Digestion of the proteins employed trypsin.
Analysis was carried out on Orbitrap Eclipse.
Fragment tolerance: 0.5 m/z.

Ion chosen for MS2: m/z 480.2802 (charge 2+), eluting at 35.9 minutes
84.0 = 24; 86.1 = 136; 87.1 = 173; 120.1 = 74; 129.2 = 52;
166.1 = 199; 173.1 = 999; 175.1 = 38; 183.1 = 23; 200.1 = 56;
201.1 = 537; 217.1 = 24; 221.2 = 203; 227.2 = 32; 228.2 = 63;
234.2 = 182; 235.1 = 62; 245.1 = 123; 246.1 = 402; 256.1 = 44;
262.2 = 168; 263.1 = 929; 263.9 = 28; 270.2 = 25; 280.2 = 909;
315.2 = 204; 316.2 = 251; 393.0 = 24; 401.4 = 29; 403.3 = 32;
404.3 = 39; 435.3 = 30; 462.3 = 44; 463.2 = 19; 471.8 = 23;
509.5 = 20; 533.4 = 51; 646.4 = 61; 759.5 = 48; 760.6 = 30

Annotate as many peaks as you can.
175.1  y1
262.2  y2
404.3  y4
533.4  y5
646.4  y6
759.5  y7
201.1  b2
245.1  y2-NH3
315.2  y3-H2O
316.2  y3-NH3
183.1  b2-H2O
173.1  a2
86.1  imm. L/I
760.6  y7 M+1

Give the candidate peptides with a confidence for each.
VTILEAASR, probability 0.99